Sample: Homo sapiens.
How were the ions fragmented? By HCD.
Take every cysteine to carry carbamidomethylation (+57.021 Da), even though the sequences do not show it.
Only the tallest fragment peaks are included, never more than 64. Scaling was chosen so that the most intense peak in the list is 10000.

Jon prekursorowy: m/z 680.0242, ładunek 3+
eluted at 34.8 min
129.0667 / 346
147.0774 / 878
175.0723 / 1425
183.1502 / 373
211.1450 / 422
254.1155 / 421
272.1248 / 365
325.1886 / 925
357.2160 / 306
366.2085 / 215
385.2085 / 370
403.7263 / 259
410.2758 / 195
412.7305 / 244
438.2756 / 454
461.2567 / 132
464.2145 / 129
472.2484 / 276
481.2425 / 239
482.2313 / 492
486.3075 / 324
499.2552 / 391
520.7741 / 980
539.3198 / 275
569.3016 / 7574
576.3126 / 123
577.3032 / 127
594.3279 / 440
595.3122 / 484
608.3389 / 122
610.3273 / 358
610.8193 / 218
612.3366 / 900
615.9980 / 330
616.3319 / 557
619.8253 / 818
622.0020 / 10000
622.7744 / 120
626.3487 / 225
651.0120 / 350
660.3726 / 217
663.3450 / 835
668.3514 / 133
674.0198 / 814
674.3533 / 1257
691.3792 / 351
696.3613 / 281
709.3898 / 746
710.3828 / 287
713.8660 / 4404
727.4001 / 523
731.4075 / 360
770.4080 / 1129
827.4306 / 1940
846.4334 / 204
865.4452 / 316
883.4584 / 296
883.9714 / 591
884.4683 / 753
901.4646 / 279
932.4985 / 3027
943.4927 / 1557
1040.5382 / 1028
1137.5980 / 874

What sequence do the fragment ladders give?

Converting the precursor at m/z 680.0242 (3+) to neutral mass gives 2037.051 Da.

y series (read from the C-terminus; start 19.018, water plus a proton):
y? 486.3075: +467.2897 = residues not identified by this step
y? 660.3726: +174.0651 = maybe S + S
y? 731.4075: +71.0349 = A
y? 846.4334: +115.0259 = D
y? 943.4927: +97.0593 = P
y? 1040.5382: +97.0455 = P
y? 1137.5980: +97.0598 = P
From the final y ion to the whole peptide (MH+): 900.46 = residues not identified by this step

b ions, from the N-terminus, starting at a proton (1.007):
b2 175.0723: +174.0650 = maybe S + S
b3 272.1248: +97.0525 = P
b4 385.2085: +113.0837 = L/I
b5 499.2552: +114.0467 = N
b6 612.3366: +113.0814 = L/I
b? 901.4646: +289.1280 = residues not identified by this step

Reading, N- to C-terminus: [174.0650]PLNL[289.1280]PPPDA[174.0651][467.2897] (unresolved stretches are given as masses). Mass does not tell L from I, so L stands for either.

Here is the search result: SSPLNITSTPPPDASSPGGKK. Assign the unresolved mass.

174.0650 Da is SS, whose residues add up to 174.064.
289.1280 Da is TST, whose residues add up to 289.127.
174.0651 Da is SS, whose residues add up to 174.064.
467.2897 Da is PGGKK, whose residues add up to 467.286.
Calculated mass 2037.038 Da; observed 2037.051 Da.

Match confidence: 99%
Interpreted peaks: 147.0774 -> a2, 175.0723 -> b2, 183.1502 -> internal PL-CO, 211.1450 -> internal PL, 254.1155 -> b3-H2O, 272.1248 -> b3, 325.1886 -> internal PLN, 357.2160 -> a4, 366.2085 -> y8++, 385.2085 -> b4, 438.2756 -> internal PLNI, 472.2484 -> y10++, 481.2425 -> b5-H2O, 482.2313 -> b5-NH3, 486.3075 -> y5, 499.2552 -> b5, 520.7741 -> y11++, 539.3198 -> internal PLNIT, 569.3016 -> y12++, 594.3279 -> b6-H2O, 595.3122 -> b6-NH3, 610.8193 -> y13-H2O++, 612.3366 -> b6, 619.8253 -> y13++, 622.0020 -> y19+++, 651.0120 -> y20+++, 660.3726 -> y7, 663.3450 -> y14++, 674.0198 -> prec-H2O+++, 674.3533 -> prec-NH3+++, 696.3613 -> b7-NH3, 713.8660 -> y15++, 731.4075 -> y8, 770.4080 -> y16++, 827.4306 -> y17++, 846.4334 -> y9, 883.4584 -> b9-H2O, 883.9714 -> y18++, 884.4683 -> y18++ 13C, 901.4646 -> b9, 932.4985 -> y19++, 943.4927 -> y10, 1040.5382 -> y11, 1137.5980 -> y12